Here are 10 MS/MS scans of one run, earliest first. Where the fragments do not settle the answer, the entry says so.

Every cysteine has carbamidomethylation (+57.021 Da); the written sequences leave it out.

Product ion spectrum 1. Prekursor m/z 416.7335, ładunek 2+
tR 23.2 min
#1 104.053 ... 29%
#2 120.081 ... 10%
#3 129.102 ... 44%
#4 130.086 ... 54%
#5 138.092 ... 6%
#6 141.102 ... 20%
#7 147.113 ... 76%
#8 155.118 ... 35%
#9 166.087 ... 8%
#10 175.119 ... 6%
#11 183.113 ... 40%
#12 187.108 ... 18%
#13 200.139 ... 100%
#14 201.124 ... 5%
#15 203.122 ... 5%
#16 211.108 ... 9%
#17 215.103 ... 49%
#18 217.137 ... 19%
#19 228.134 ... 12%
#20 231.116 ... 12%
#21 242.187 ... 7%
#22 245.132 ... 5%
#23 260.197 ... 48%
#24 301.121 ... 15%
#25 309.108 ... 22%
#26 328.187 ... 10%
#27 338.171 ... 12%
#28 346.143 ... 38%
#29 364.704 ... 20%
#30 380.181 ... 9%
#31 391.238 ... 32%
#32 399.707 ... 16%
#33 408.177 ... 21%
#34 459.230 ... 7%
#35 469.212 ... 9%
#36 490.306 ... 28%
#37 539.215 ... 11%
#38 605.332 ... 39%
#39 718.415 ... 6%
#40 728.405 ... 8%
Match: NLDVMIK - 0.99
Mods: none | Theoretical neutral mass: 831.4524 Da | Error: +0.0 ppm | Explained intensity: 70% | Neutral mass: 831.452 Da
Fragment assignments: 104.053 [immonium M]; 129.102 [y1-H2O]; 130.086 [y1-NH3]; 147.113 [y1]; 187.108 [int DV-CO]; 200.139 [a2]; 203.122 [int VM-CO]; 211.108 [b2-NH3]; 215.103 [int DV]; 217.137 [int MI-CO]; 228.134 [b2]; 231.116 [int VM]; 242.187 [y2-H2O]; 245.132 [int MI]; 260.197 [y2]; 328.187 [int LDV]; 346.143 [int DVM]; 391.238 [y3]; 459.230 [int LDVM]; 490.306 [y4]; 605.332 [y5]; 718.415 [y6]

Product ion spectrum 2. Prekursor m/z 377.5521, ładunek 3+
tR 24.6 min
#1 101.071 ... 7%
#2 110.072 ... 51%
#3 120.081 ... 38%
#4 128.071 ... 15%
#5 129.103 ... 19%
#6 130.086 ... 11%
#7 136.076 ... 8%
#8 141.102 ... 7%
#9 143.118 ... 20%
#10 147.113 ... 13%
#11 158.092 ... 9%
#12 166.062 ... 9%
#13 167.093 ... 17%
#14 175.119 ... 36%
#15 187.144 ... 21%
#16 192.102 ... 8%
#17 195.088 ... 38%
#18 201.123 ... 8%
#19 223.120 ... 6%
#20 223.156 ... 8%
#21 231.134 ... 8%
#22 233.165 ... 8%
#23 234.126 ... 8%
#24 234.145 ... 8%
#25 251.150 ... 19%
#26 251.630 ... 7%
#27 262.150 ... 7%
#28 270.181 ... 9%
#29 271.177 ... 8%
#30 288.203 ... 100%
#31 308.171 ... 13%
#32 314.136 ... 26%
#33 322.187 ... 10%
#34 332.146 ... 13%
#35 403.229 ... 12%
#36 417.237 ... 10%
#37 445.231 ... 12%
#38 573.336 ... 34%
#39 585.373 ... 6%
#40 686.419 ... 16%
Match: LHGHLGLDLR - 0.99
Mods: none | Theoretical neutral mass: 1129.6356 Da | Error: -1.0 ppm | Explained intensity: 59% | Neutral mass: 1129.634 Da
Fragment assignments: 110.072 [immonium H]; 158.092 [y1-NH3]; 167.093 [int HG-CO]; 175.119 [y1]; 195.088 [int HG]; 223.120 [b4++]; 223.156 [a2]; 251.150 [b2]; 271.177 [y2-NH3]; 288.203 [y2]; 308.171 [b3]; 332.146 [int HGH]; 403.229 [y3]; 417.237 [a4]; 445.231 [b4]; 573.336 [y5]; 686.419 [y6]

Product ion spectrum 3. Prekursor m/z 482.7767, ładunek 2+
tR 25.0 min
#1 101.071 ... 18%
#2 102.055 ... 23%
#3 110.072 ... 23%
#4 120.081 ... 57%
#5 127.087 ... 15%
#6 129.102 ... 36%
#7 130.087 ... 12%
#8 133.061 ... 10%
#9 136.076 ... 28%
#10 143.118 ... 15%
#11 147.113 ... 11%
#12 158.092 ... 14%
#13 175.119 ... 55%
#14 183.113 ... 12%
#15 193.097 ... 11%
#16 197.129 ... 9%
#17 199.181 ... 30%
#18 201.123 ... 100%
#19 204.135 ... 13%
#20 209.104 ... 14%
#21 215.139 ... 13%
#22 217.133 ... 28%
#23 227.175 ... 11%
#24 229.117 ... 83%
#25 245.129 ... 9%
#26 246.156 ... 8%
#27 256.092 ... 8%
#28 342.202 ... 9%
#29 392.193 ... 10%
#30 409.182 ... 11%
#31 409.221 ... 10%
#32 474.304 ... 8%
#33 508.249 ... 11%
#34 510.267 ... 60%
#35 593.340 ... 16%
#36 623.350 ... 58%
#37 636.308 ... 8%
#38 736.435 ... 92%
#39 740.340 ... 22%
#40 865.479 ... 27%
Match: VELLTYAR - 0.99
Mods: none | Theoretical neutral mass: 963.5389 Da | Error: -0.1 ppm | Explained intensity: 63% | Neutral mass: 963.539 Da
Fragment assignments: 102.055 [immonium E]; 136.076 [immonium Y]; 158.092 [y1-NH3]; 175.119 [y1]; 197.129 [int LT-H2O]; 199.181 [int LL-CO]; 201.123 [a2]; 215.139 [int LT]; 227.175 [int LL]; 229.117 [b2]; 246.156 [y2]; 342.202 [b3]; 392.193 [y3-NH3]; 409.221 [y3]; 510.267 [y4]; 623.350 [y5]; 736.435 [y6]; 865.479 [y7]

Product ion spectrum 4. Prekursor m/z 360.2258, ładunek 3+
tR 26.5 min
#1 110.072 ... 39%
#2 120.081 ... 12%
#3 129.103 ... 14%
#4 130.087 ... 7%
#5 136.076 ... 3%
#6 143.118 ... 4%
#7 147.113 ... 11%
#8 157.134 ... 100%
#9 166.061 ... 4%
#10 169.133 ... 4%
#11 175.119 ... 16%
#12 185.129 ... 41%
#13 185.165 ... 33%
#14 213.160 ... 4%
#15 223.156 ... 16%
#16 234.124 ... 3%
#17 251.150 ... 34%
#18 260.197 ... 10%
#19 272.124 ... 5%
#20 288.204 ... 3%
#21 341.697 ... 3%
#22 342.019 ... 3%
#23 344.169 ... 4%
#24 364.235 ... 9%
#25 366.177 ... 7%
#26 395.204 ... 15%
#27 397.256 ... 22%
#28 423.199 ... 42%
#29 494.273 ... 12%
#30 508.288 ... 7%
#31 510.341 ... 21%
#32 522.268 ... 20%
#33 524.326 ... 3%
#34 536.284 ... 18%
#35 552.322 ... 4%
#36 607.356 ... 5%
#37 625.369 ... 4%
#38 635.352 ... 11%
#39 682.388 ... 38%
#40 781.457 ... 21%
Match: LAIVGDIHIK - 0.99
Mods: none | Theoretical neutral mass: 1077.6546 Da | Error: +0.9 ppm | Explained intensity: 77% | Neutral mass: 1077.656 Da
Fragment assignments: 110.072 [immonium H]; 129.103 [y1-H2O]; 130.087 [y1-NH3]; 147.113 [y1]; 157.134 [a2]; 185.129 [b2]; 185.165 [int IV-CO]; 213.160 [int IV]; 223.156 [int IH-CO]; 251.150 [int IH]; 260.197 [y2]; 272.124 [int VGD]; 341.697 [y6++]; 364.235 [int IHI]; 366.177 [int DIH]; 397.256 [y3]; 423.199 [int GDIH]; 510.341 [y4]; 607.356 [y5-H2O]; 625.369 [y5]; 682.388 [y6]; 781.457 [y7]

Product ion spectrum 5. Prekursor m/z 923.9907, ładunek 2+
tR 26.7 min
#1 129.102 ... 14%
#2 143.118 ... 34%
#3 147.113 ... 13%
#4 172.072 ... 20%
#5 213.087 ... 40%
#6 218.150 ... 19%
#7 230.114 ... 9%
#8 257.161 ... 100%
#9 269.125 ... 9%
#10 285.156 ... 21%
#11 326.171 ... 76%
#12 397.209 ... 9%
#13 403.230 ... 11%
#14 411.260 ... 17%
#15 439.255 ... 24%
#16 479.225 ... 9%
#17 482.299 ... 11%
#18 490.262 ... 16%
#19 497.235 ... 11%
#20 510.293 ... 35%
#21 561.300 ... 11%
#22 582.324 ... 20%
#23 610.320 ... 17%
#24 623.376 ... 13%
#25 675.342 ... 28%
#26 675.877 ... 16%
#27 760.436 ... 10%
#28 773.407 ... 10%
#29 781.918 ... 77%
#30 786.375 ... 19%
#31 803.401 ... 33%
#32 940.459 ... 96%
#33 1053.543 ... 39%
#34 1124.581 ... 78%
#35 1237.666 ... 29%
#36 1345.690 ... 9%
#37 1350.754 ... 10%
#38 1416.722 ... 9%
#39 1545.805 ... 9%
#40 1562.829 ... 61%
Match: GGGIPDLIAIHQNASGQAK - 0.99
Mods: none | Theoretical neutral mass: 1845.9697 Da | Error: -1.5 ppm | Explained intensity: 89% | Neutral mass: 1845.967 Da
Fragment assignments: 129.102 [y1-H2O]; 147.113 [y1]; 172.072 [b3]; 213.087 [int PD]; 218.150 [y2]; 257.161 [a4]; 285.156 [b4]; 326.171 [int IPD]; 403.230 [y4]; 439.255 [int IPDL]; 479.225 [b6-H2O]; 490.262 [y5]; 497.235 [b6]; 510.293 [int PDLIA]; 561.300 [y6]; 582.324 [a7]; 610.320 [b7]; 623.376 [int PDLIAI]; 675.342 [y7]; 675.877 [y13++]; 773.407 [y15-NH3++]; 781.918 [y15++]; 786.375 [y8-NH3]; 803.401 [y8]; 940.459 [y9]; 1053.543 [y10]; 1124.581 [y11]; 1237.666 [y12]; 1350.754 [y13]; 1545.805 [y15-NH3]; 1562.829 [y15]

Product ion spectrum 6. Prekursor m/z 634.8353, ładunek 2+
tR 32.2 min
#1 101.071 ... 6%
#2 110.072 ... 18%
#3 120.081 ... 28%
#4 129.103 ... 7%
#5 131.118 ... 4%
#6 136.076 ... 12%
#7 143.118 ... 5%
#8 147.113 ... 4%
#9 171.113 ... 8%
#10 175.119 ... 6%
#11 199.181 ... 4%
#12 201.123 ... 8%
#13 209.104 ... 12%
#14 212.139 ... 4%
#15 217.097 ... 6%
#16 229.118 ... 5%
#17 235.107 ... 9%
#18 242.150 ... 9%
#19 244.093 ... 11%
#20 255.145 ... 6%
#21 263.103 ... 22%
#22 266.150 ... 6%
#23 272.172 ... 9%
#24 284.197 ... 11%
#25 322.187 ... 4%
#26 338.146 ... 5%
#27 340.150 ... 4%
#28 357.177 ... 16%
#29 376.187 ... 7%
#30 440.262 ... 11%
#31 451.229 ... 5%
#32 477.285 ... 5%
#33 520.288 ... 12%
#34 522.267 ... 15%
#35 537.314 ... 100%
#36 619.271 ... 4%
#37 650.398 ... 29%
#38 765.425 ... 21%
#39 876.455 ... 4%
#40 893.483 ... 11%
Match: FDLQDIPPAPR - 0.99
Mods: none | Theoretical neutral mass: 1267.6561 Da | Error: -0.0 ppm | Explained intensity: 72% | Neutral mass: 1267.656 Da
Fragment assignments: 101.071 [immonium Q]; 120.081 [immonium F]; 175.119 [y1]; 201.123 [int DL-CO]; 229.118 [int DL]; 235.107 [a2]; 242.150 [int LQ]; 244.093 [int QD]; 255.145 [y2-NH3]; 263.103 [b2]; 266.150 [int PPA]; 272.172 [y2]; 357.177 [int DLQ]; 376.187 [b3]; 440.262 [y4]; 520.288 [y5-NH3]; 537.314 [y5]; 619.271 [b5]; 650.398 [y6]; 765.425 [y7]; 876.455 [y8-NH3]; 893.483 [y8]

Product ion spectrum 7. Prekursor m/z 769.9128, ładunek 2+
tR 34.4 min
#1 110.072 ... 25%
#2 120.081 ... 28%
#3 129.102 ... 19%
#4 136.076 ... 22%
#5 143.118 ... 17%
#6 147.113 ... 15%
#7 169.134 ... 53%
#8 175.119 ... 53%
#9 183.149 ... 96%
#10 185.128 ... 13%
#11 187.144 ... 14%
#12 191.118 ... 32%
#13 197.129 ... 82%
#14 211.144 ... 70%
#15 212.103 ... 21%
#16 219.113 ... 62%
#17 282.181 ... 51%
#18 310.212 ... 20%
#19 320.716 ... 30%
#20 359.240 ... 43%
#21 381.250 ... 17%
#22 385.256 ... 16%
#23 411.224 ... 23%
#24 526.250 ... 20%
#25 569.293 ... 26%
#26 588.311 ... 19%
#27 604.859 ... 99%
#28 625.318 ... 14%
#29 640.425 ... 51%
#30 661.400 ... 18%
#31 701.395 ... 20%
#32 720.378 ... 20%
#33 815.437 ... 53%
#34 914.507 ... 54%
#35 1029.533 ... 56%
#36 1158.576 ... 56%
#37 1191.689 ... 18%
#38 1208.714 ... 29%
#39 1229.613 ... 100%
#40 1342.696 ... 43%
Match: VPLAEDVNLNDLAR - 0.50 or VPLAEDVNINDLAR - 0.50
I/L variants: identical fragment masses.
Neutral mass: 1537.811 Da
Fragment assignments (best match): 169.134 [a2]; 175.119 [y1]; 183.149 [int PL-CO]; 185.128 [int LA]; 197.129 [b2]; 211.144 [int PL]; 282.181 [int PLA]; 310.212 [b3]; 359.240 [y3]; 381.250 [b4]; 411.224 [int PLAE]; 526.250 [int PLAED]; 588.311 [y5]; 625.318 [b6]; 701.395 [y6]; 720.378 [y13++]; 815.437 [y7]; 914.507 [y8]; 1029.533 [y9]; 1158.576 [y10]; 1229.613 [y11]; 1342.696 [y12]

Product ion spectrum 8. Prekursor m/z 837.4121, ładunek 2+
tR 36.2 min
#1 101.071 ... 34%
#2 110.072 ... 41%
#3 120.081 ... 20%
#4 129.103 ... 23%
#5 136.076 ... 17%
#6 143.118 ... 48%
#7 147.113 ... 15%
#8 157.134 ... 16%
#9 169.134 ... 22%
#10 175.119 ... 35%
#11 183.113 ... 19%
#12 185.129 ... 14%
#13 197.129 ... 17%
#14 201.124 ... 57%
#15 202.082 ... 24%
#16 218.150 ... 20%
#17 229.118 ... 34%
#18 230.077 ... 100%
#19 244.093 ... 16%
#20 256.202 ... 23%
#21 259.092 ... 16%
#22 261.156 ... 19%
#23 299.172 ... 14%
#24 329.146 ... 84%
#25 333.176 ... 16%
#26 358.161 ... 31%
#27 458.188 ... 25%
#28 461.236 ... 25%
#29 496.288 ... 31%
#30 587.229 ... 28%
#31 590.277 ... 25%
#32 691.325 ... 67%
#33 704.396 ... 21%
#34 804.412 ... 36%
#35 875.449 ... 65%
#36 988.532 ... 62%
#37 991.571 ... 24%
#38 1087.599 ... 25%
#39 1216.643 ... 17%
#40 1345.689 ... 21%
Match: NDVEEVIAITEQDAK - 0.99
Mods: none | Theoretical neutral mass: 1672.8156 Da | Error: -3.5 ppm | Explained intensity: 72% | Neutral mass: 1672.810 Da
Fragment assignments: 101.071 [immonium Q]; 129.103 [y1-H2O]; 147.113 [y1]; 157.134 [int IA-CO]; 185.129 [int IA]; 201.124 [y2-NH3]; 202.082 [a2]; 218.150 [y2]; 229.118 [int VE]; 230.077 [b2]; 244.093 [int QD]; 259.092 [int EE]; 329.146 [b3]; 333.176 [y3]; 358.161 [int VEE]; 458.188 [b4]; 461.236 [y4]; 587.229 [b5]; 590.277 [y5]; 691.325 [y6]; 804.412 [y7]; 875.449 [y8]; 988.532 [y9]; 1087.599 [y10]; 1216.643 [y11]; 1345.689 [y12]

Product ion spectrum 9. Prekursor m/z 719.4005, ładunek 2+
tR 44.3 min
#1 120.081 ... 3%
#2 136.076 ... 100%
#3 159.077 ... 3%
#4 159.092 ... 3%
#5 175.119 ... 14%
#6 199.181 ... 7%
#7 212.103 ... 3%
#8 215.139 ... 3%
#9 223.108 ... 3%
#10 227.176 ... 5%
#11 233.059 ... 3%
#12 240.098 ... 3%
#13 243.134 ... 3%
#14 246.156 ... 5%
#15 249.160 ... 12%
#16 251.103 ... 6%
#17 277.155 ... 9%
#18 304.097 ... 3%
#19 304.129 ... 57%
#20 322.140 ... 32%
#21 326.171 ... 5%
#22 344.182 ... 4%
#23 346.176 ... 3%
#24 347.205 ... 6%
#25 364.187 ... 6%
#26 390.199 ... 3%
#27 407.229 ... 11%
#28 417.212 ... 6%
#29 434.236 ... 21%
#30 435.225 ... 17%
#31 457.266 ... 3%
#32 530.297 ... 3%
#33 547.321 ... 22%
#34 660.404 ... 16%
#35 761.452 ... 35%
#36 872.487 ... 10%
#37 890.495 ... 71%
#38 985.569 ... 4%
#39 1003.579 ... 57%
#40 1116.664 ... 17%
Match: ASYLIETLLSTAR - 0.99
Mods: none | Theoretical neutral mass: 1436.7875 Da | Error: -0.7 ppm | Explained intensity: 96% | Neutral mass: 1436.786 Da
Fragment assignments: 136.076 [immonium Y]; 159.077 [b2]; 175.119 [y1]; 199.181 [int LI-CO]; 215.139 [int TL]; 223.108 [int SY-CO]; 227.176 [int LI]; 243.134 [int IE]; 246.156 [y2]; 249.160 [int YL-CO]; 251.103 [int SY]; 277.155 [int YL]; 304.129 [b3-H2O]; 322.140 [b3]; 326.171 [int IET-H2O]; 344.182 [int IET]; 346.176 [int SYL-H2O]; 347.205 [y3]; 364.187 [int SYL]; 407.229 [a4]; 417.212 [b4-H2O]; 434.236 [y4]; 435.225 [b4]; 457.266 [int LIET]; 530.297 [b5-H2O]; 547.321 [y5]; 660.404 [y6]; 761.452 [y7]; 872.487 [y8-H2O]; 890.495 [y8]; 985.569 [y9-H2O]; 1003.579 [y9]; 1116.664 [y10]

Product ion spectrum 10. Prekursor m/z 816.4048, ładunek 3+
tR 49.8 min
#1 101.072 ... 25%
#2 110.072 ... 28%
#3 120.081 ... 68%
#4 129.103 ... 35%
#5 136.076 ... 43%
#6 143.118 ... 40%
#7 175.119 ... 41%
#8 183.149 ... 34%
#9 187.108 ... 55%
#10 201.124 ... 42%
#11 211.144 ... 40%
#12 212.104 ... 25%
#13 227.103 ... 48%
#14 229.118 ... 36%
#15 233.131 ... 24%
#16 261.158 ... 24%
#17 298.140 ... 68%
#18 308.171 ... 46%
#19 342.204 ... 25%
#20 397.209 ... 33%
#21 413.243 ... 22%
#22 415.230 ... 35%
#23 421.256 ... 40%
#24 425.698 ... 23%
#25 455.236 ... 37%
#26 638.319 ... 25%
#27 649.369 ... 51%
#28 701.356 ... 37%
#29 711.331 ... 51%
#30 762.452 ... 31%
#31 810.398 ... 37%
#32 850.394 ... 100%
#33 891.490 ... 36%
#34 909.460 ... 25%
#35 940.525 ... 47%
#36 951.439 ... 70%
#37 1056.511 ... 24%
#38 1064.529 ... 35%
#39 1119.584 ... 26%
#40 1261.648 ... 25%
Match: DVPEAVAGADVVM[Oxidation]ILTPDEFQSK - 0.60
Neutral mass: 2446.193 Da
Fragment assignments: 101.072 [immonium Q]; 120.081 [immonium F]; 129.103 [y1-H2O]; 187.108 [a2]; 298.140 [int PEA]; 397.209 [int VPEA]; 425.698 [y7++]; 638.319 [y5]; 810.398 [b9]; 850.394 [y7]; 951.439 [y8]; 1064.529 [y9]

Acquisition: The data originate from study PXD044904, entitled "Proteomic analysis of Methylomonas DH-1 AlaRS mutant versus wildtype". Taxonomy: Methylomonas sp. Sample details: strain: DH-1; material: cells; medium: nitrate mineral salts medium with 20% methane. Proteins were digested with trypsin. MS2 spectra: HCD, acquired on Q Exactive Plus.